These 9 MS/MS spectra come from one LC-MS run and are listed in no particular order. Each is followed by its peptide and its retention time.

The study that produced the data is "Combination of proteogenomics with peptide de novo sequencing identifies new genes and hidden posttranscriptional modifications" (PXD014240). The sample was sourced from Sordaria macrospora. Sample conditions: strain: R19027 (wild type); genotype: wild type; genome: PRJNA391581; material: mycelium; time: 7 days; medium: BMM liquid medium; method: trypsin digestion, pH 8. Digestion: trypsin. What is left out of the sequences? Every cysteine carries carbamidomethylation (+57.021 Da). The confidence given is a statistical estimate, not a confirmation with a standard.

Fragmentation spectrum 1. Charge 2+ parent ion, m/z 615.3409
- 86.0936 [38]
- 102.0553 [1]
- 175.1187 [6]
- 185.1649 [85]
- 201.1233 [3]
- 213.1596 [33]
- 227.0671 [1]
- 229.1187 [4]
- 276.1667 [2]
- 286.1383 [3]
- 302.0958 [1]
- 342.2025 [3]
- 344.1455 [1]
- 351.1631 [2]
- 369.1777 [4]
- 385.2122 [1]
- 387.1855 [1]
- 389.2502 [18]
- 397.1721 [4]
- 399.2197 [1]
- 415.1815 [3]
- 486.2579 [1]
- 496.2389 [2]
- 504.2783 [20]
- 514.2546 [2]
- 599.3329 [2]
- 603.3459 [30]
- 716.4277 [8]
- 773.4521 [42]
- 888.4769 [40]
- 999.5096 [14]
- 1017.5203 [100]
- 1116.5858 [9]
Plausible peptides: {"LVEN(deam)GLVDLTR": 0.99}
Assigned peaks: {"y(9)": 1017.5203, "a(2)": 185.1649, "y(7)": 773.4521, "y(8)": 888.4769, "b(2)": 213.1596, "y(5)": 603.3459, "y(4)": 504.2783, "y(3)": 389.2502, "y(9)-H2O": 999.5096, "y(10)": 1116.5858, "y(6)": 716.4277, "y(1)": 175.1187, "VE internal": 229.1187, "N(deam)GL internal": 286.1383, "VE-CO internal": 201.1233, "b(3)": 342.2025, "EN(deam)GL internal": 415.1815, "b(5)-H2O": 496.2389, "b(5)": 514.2546, "y(2)": 276.1667, "EN(deam)G internal": 302.0958, "a(5)": 486.2579, "VEN(deam) internal": 344.1455, "imm(E)": 102.0553}
RT: 56.1 min

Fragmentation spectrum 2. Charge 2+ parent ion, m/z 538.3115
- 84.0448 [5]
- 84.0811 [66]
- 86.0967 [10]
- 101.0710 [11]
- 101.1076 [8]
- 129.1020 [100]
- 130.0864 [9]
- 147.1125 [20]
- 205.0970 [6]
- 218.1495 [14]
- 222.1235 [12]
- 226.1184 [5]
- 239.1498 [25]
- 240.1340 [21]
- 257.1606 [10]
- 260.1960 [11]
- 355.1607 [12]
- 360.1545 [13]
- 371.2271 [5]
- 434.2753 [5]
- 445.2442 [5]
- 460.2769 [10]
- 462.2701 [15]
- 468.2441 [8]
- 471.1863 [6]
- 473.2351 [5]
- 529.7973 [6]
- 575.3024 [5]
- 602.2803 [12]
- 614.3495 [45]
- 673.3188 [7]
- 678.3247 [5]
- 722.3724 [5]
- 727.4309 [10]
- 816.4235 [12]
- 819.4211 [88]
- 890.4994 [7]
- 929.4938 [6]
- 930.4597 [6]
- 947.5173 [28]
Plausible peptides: {"KGYLPQELK": 0.99}
Assigned peaks: {"y(1)-H2O": 129.1020, "imm(K-NH3)": 84.0811, "y(5)": 614.3495, "y(8)": 947.5173, "y(1)": 147.1125, "b(4)": 462.2701, "b(7)": 816.4235, "PQE internal": 355.1607, "y(2)": 260.1960, "imm(Q)": 101.0710, "imm(L/I)": 86.0967, "y(6)": 727.4309, "y(1)-NH3": 130.0864, "LPQE internal": 468.2441, "a(1)": 101.1076, "y(7)": 890.4994, "precursor-NH3++": 529.7973, "a(4)": 434.2753, "b(4)-NH3": 445.2442, "imm(E-H2O)": 84.0448, "y(3)-H2O": 371.2271}
RT: 21.1 min

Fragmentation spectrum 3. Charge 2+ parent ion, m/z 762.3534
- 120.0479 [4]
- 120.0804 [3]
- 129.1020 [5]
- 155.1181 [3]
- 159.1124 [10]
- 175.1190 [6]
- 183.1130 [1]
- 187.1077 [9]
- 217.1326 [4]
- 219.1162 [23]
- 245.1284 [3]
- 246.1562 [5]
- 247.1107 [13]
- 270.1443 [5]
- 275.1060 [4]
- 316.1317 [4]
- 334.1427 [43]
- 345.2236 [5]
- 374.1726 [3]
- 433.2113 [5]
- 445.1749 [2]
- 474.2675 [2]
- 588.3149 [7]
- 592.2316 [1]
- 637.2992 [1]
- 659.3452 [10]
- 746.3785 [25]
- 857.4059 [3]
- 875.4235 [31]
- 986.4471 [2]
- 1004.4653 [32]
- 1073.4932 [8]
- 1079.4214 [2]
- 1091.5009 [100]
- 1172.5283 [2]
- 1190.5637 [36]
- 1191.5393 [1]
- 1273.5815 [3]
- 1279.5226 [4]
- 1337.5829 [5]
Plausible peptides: {"SVM(ox)VSEESANEVAR": 0.99}
Assigned peaks: {"y(10)": 1091.5009, "b(3)": 334.1427, "y(11)": 1190.5637, "y(9)": 1004.4653, "y(8)": 875.4235, "y(7)": 746.3785, "VM(ox)-CO internal": 219.1162, "VM(ox) internal": 247.1107, "a(2)": 159.1124, "y(6)": 659.3452, "b(2)": 187.1077, "y(10)-H2O": 1073.4932, "y(5)": 588.3149, "y(1)": 175.1190, "b(3)-CH4SO": 270.1443, "y(2)": 246.1562, "y(3)": 345.2236, "b(4)": 433.2113, "b(3)-H2O": 316.1317, "y(8)-H2O": 857.4059, "y(9)-H2O": 986.4471, "y(4)": 474.2675}
RT: 23.2 min

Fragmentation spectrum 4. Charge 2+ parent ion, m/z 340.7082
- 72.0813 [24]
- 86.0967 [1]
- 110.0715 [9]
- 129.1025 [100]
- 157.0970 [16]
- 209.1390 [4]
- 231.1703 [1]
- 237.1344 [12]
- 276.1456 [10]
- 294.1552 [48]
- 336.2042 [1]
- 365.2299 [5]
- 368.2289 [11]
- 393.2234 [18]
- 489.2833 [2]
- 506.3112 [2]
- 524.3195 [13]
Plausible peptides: {"GVGVHVL": 0.90}
Assigned peaks: {"a(2)": 129.1025, "GVH internal": 294.1552, "imm(V)": 72.0813, "VGVH internal": 393.2234, "b(2)": 157.0970, "y(5)": 524.3195, "VH internal": 237.1344, "y(3)": 368.2289, "imm(H)": 110.0715, "VH-CO internal": 209.1390, "VHV internal": 336.2042, "y(2)": 231.1703, "imm(L/I)": 86.0967}
RT: 29.1 min

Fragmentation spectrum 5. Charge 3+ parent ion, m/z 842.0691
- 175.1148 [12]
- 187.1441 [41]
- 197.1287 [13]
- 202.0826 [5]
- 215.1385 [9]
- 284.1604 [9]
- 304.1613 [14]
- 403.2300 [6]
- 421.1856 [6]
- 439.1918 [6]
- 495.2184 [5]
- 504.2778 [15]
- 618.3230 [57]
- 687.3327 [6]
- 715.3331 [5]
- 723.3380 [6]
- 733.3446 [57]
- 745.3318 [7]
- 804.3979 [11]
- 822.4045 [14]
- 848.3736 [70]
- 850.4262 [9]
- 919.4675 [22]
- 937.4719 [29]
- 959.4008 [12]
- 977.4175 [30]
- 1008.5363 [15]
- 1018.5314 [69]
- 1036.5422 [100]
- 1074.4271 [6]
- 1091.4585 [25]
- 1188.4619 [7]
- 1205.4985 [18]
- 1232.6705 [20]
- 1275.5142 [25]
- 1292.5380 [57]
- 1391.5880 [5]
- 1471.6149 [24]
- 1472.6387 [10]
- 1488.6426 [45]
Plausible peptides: {"TIGNLVHDSVPVSNNEDN(deam)NTVER": 0.90, "TIGNLVHDSVPVSNNEDNN(deam)TVER": 0.10}
Assigned peaks for the leading candidate: {"b(10)": 1036.5422, "y(7)": 848.3736, "b(10)-H2O": 1018.5314, "y(6)": 733.3446, "y(11)": 1292.5380, "y(5)": 618.3230, "y(13)": 1488.6426, "a(2)": 187.1441, "y(8)": 977.4175, "b(9)": 937.4719, "y(11)-NH3": 1275.5142, "y(9)": 1091.4585, "y(13)-NH3": 1471.6149, "b(9)-H2O": 919.4675, "b(12)": 1232.6705, "y(10)": 1205.4985, "y(4)": 504.2778, "y(2)": 304.1613, "b(2)-H2O": 197.1287, "y(8)-H2O": 959.4008, "SVP internal": 284.1604, "b(2)": 215.1385, "y(3)": 403.2300, "y(9)-NH3": 1074.4271, "VHDS internal": 439.1918, "y(6)-H2O": 715.3331, "SN internal": 202.0826}
RT: 43.3 min

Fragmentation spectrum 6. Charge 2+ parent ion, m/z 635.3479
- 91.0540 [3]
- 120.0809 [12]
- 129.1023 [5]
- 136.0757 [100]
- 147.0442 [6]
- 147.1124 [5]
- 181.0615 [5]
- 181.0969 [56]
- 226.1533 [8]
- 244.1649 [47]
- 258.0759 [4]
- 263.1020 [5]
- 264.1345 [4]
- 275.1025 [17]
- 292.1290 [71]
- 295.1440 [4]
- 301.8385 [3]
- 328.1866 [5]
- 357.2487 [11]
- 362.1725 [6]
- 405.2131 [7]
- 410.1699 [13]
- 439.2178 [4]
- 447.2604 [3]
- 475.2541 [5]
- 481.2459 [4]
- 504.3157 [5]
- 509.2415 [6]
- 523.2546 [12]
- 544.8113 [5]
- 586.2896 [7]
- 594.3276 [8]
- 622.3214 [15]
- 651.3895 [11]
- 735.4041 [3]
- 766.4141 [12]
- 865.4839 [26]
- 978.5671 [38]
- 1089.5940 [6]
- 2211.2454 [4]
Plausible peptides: {"YQIVDFFLPK": 0.99}
Assigned peaks: {"imm(Y)": 136.0757, "b(2)": 292.1290, "y(2)": 244.1649, "y(8)": 978.5671, "y(7)": 865.4839, "b(2)-NH3": 275.1025, "DFF internal": 410.1699, "imm(F)": 120.0809, "y(6)": 766.4141, "DFFL internal": 523.2546, "y(3)": 357.2487, "y(5)": 651.3895, "y(2)-H2O": 226.1533, "b(3)": 405.2131, "VDFF internal": 509.2415, "VDF internal": 362.1725, "y(9)-NH3": 1089.5940, "y(1)-H2O": 129.1023, "IVDF internal": 475.2541, "y(9)-H2O++": 544.8113, "y(1)": 147.1124, "y(4)": 504.3157, "IVD internal": 328.1866, "DF internal": 263.1020, "FF internal": 295.1440, "a(2)": 264.1345}
RT: 84.8 min

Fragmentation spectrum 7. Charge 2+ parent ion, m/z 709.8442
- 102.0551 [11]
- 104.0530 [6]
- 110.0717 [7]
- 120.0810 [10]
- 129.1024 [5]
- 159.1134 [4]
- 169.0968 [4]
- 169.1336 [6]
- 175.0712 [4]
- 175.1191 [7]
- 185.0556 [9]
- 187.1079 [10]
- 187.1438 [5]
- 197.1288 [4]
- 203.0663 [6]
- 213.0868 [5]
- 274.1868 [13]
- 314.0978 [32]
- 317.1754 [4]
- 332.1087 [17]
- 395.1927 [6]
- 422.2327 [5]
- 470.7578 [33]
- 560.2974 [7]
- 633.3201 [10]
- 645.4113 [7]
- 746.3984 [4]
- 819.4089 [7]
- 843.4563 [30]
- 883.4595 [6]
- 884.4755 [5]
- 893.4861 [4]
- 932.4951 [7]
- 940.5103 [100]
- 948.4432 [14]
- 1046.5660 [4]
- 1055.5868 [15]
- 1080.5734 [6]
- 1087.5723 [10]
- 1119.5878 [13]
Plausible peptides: {"DSEFPPISELER": 0.99}
Assigned peaks: {"y(8)": 940.5103, "y(8)++": 470.7578, "b(3)-H2O": 314.0978, "y(7)": 843.4563, "b(3)": 332.1087, "imm(E)": 102.0551, "imm(F)": 120.0810, "y(9)": 1087.5723, "y(5)": 633.3201, "b(2)-H2O": 185.0556, "y(1)": 175.1191, "b(2)": 203.0663, "y(7)++": 422.2327, "y(6)": 746.3984, "a(2)": 175.0712}
RT: 67.5 min

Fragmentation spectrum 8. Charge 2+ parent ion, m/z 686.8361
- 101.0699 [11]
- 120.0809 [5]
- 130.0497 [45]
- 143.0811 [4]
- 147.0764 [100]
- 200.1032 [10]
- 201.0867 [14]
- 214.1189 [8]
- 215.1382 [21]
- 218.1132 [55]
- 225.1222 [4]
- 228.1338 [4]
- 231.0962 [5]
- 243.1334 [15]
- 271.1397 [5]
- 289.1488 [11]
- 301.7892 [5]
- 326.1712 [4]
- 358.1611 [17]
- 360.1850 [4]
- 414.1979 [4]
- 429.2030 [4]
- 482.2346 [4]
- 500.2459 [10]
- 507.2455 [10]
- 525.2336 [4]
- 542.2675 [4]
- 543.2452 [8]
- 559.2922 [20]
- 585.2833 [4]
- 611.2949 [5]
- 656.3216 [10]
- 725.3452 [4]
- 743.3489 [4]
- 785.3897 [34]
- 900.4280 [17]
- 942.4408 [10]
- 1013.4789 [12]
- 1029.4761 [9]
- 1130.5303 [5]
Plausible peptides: {"IEDLNASAQAAAAQ": 0.99}
Assigned peaks: {"y(1)": 147.0764, "y(2)": 218.1132, "y(1)-NH3": 130.0497, "a(2)": 215.1382, "y(6)": 559.2922, "b(3)": 358.1611, "b(2)": 243.1334, "y(2)-NH3": 201.0867, "b(10)": 1013.4789, "y(3)": 289.1488, "imm(Q)": 101.0699, "b(6)": 656.3216, "b(9)": 942.4408, "y(2)-H2O": 200.1032, "AAA internal": 214.1189, "y(3)-H2O": 271.1397, "y(12)": 1130.5303, "b(5)": 585.2833, "AA internal": 143.0811, "b(7)": 743.3489, "y(4)": 360.1850, "y(5)-NH3": 414.1979, "y(6)-NH3": 542.2675, "b(2)-H2O": 225.1222, "b(7)-H2O": 725.3452, "LN internal": 228.1338}
RT: 38.3 min

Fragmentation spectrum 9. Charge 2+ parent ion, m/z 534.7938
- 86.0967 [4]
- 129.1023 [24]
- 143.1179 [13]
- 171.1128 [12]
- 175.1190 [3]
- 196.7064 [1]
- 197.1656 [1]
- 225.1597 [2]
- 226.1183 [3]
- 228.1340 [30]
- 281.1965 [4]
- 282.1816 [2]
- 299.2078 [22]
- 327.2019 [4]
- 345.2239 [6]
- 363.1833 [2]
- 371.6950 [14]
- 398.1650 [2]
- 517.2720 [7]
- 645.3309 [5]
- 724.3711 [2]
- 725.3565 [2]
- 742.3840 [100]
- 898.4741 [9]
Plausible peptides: {"GIGVPQGDVAR": 0.99}
Assigned peaks: {"y(7)": 742.3840, "b(3)": 228.1340, "a(4)": 299.2078, "y(7)++": 371.6950, "a(2)": 143.1179, "b(2)": 171.1128, "y(9)": 898.4741, "y(5)": 517.2720, "y(3)": 345.2239, "y(6)": 645.3309, "b(4)": 327.2019, "imm(L/I)": 86.0967, "PQ internal": 226.1183, "y(1)": 175.1190, "y(7)-NH3": 725.3565, "PQGD internal": 398.1650, "y(7)-NH3++": 363.1833}
RT: 27.1 min